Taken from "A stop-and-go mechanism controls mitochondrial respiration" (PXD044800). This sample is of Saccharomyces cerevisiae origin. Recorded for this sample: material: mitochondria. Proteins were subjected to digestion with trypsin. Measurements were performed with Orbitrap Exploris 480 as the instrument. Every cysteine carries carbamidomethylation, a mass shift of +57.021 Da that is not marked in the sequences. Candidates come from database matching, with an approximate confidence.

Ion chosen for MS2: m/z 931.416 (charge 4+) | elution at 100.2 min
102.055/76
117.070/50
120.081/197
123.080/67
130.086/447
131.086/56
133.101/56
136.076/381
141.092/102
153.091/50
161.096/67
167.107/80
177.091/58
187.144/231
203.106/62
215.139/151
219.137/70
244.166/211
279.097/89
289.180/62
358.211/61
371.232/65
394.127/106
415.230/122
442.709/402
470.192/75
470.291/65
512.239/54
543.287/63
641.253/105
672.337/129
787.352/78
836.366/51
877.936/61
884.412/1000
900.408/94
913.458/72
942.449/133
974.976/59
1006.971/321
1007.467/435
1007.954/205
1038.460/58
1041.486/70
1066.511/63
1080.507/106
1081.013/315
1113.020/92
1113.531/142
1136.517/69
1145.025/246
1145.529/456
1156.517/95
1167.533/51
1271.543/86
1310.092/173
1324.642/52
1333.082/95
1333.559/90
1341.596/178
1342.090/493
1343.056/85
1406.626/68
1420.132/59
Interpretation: not identified